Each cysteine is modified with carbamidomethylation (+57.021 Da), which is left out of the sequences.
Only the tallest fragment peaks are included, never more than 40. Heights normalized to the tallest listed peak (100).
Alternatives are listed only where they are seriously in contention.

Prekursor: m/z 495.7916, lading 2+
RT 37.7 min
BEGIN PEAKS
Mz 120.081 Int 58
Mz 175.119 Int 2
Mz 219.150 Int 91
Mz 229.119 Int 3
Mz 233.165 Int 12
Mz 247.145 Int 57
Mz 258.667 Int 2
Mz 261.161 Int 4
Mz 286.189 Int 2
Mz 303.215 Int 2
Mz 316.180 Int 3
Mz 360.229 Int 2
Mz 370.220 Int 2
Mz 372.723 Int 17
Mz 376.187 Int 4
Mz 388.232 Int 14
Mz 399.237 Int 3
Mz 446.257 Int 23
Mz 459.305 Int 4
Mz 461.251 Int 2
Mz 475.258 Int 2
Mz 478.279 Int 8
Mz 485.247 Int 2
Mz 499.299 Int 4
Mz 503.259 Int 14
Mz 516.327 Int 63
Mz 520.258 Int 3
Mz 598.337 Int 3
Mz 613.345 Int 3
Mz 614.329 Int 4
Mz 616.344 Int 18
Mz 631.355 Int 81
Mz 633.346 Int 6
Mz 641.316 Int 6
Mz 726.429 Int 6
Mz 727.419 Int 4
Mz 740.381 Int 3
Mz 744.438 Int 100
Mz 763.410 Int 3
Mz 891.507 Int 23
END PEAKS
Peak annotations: 303.215 = y2, 459.305 = y4, 516.327 = y5, 258.667 = y5^2+, 631.355 = y6, 316.180 = y6^2+, 744.438 = y7, 372.723 = y7^2+, 891.507 = y8, 446.257 = y8^2+, 247.145 = b2, 360.229 = b3, 475.258 = b4, 286.189 = y2-NH3, 499.299 = y5-NH3, 613.345 = y6-H2O, 614.329 = y6-NH3, 726.429 = y7-H2O, 727.419 = y7-NH3, 219.150 = a2, 229.119 = internal LD, 233.165 = internal FL-CO, 261.161 = internal FL, 370.220 = internal GGVR, 376.187 = internal FLD, 120.081 = imm. F
First choice: VFLDGGVRK
Probability: 99%
Mods: none
Molecular formula: C45H75N13O12
Mass error: +2.9 ppm
From protein: 2-Hydroxyacid oxidase 1 (HAO1, Q9UJM8)
Protein positions: 288-296
Organism: Homo sapiens
Measured neutral mass: 989.569 Da
Order not fixed by the main ion series: G6-V7, R8-K9

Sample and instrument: The sample originates from Homo sapiens. Fragment ions were generated by HCD.